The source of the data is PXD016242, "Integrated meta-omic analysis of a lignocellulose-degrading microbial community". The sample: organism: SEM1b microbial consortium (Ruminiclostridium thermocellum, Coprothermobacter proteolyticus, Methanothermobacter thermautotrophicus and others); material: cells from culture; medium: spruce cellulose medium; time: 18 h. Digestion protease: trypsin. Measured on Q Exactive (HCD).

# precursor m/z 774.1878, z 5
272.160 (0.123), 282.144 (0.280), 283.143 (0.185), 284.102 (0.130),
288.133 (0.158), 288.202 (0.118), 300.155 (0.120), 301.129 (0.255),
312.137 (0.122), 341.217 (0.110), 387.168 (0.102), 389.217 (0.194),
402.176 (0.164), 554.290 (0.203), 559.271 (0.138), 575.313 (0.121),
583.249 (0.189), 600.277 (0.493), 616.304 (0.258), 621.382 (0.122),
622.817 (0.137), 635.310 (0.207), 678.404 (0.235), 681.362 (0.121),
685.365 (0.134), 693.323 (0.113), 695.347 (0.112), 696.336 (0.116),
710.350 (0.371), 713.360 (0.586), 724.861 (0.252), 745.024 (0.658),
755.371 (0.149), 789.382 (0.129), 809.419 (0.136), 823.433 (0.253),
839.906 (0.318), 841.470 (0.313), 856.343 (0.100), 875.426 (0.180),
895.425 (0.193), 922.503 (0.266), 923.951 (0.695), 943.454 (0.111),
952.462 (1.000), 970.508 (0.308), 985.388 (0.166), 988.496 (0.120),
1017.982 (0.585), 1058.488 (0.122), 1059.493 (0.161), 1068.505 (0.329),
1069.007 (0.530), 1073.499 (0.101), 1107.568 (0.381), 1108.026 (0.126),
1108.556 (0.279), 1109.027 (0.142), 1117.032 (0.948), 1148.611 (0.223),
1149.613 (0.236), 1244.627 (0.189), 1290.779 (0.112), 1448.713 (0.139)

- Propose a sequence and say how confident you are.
  IQFYSALVPTTWNIPTMGPATEGFHHEYGPHVIR - 0.99

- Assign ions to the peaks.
    272.160 internal SAL
  282.144 internal PTT-H2O
  288.133 internal TW
  288.202 y(2)
  300.155 internal PTT
  301.129 internal WN
  387.168 internal PTMG
  389.217 b(3)
  402.176 internal TWN
  554.290 y(9)²⁺
  600.277 internal PTTWN
  616.304 y(16)³⁺
  621.382 y(5)
  622.817 y(10)²⁺
  635.310 y(17)³⁺
  678.404 y(6)
  693.323 b(6)-NH3
  710.350 b(6)
  713.360 internal PTTWNI
  724.861 y(12)²⁺
  745.024 y(20)³⁺
  789.382 y(13)²⁺
  823.433 b(7)
  839.906 y(14)²⁺
  841.470 y(7)
  875.426 y(15)²⁺
  922.503 b(8)
  923.951 y(16)²⁺
  943.454 y(17)-H2O²⁺
  952.462 y(17)²⁺
  970.508 y(8)
  1017.982 y(18)²⁺
  1059.493 y(19)-H2O²⁺
  1068.505 y(19)²⁺
  1069.007 y(19)²⁺ isotope
  1107.568 y(9)
  1108.026 y(20)-H2O²⁺
  1117.032 y(20)²⁺
  1244.627 y(10)
  1448.713 y(12)